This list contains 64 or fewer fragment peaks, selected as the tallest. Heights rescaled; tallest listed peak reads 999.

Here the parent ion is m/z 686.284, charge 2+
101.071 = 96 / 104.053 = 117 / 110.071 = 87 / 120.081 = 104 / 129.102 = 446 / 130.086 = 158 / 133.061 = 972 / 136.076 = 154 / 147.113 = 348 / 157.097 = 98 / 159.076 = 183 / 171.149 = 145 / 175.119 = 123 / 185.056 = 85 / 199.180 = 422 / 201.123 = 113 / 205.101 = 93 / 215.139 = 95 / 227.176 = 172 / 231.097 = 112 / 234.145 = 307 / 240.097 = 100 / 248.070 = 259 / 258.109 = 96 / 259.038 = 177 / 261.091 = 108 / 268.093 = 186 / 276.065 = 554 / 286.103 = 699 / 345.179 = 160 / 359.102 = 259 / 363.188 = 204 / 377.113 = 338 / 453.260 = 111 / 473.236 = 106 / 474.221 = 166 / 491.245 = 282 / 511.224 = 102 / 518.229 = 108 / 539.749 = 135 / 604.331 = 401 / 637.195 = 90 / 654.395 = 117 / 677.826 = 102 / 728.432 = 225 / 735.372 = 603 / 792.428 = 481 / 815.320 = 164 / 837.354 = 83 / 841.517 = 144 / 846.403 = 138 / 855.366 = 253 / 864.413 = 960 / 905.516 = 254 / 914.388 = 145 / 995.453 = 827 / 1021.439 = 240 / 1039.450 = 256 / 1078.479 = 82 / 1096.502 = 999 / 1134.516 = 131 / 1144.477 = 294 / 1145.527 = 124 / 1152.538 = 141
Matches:
  DC[Carbamidomethyl]TMEMLQESK (high, 99%)
Modified residues: carbamidomethylation on C2
Elemental formula: C53H90N14O22S3
Intensity explained: 52%
Bond coverage: 9 of 10
Protein match: Galactokinase (galK, A0A412PBX2)
Ions assigned: 101.071: imm Q; 104.053: imm M; 129.102: y1-H2O; 130.086: y1-NH3; 147.113: y1; 234.145: y2; 240.097: int. QE-H2O; 248.070: a2; 258.109: int. QE; 261.091: int. ME; 276.065: b2; 345.179: y3-H2O; 359.102: b3-H2O; 363.188: y3; 377.113: b3; 473.236: y4-H2O; 474.221: y4-NH3; 491.245: y4; 539.749: y9-H2O 2+; 604.331: y5; 637.195: b5; 735.372: y6; 846.403: y7-H2O; 864.413: y7; 995.453: y8; 1096.502: y9
Likely interfering peptide: VVEHEC[Carbamidomethyl]TPSILGM[Oxidation]VDKVK/3 at m/z 686.35, with 792.428: y7; 855.366: b7; 905.516: y8; 1039.450: b9; 1152.538: b10

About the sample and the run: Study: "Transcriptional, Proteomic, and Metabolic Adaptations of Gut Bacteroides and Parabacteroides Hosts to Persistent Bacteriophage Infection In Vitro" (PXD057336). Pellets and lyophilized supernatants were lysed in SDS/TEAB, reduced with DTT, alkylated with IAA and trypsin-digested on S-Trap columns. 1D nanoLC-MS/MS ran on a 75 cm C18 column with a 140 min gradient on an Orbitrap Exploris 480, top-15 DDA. The enzyme used for digestion was trypsin. Tandem mass spectra were obtained on Orbitrap Exploris 480 by means of HCD fragmentation.